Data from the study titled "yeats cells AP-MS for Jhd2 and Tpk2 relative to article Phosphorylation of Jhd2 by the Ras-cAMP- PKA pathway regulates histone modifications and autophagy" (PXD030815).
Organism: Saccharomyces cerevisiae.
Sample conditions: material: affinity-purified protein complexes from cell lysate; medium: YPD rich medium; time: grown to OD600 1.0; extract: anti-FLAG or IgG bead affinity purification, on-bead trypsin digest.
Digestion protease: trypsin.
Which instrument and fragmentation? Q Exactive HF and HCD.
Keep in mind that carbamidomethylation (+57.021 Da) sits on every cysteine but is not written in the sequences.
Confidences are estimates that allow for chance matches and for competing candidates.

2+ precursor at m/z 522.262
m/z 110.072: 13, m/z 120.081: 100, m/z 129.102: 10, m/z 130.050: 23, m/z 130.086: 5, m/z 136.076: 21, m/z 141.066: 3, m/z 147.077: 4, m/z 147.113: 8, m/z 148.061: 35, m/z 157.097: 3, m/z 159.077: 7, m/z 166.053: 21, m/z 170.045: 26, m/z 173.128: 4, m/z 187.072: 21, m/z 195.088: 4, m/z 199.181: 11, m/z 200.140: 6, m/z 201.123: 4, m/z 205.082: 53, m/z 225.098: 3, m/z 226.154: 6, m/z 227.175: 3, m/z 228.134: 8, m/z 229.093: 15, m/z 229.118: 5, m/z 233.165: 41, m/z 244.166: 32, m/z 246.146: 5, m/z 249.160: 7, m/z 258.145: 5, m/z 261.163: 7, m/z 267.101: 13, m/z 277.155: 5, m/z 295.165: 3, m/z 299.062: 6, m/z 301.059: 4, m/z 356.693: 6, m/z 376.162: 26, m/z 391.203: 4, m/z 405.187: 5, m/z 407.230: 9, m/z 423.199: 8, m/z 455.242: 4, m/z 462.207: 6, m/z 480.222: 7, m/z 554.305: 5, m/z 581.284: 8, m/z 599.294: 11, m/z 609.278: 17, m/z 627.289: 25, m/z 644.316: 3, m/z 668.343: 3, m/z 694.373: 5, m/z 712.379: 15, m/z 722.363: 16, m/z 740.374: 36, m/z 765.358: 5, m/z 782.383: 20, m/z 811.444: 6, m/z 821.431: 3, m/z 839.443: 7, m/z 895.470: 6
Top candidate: EGVHGFLVGE
Confidence in the match: secure, 99%
PTMs: none | Formula: C47H70N12O15 | Calculated mass: 1042.5084 Da | Share of listed intensity explained: 54% | Protein match: Multifunctional tryptophan biosynthesis protein (TRP3, P00937) | Protein's organism: Saccharomyces cerevisiae | Neutral mass: 1042.509 Da
Peak annotations: 148.061 (y1), 205.082 (y2), 187.072 (b2), 423.199 (b4), 480.222 (b5), 627.289 (b6), 740.374 (b7), 839.443 (b8), 130.050 (y1-H2O), 405.187 (b4-H2O), 462.207 (b5-H2O), 609.278 (b6-H2O), 722.363 (b7-H2O), 821.431 (b8-H2O), 159.077 (a2), 258.145 (a3), 599.294 (a6), 712.379 (a7), 811.444 (a8), 129.102 (internal GV-CO), 157.097 (internal GV), 195.088 (internal HG), 455.242 (internal HGFL), 110.072 (imm(H)), 120.081 (imm(F))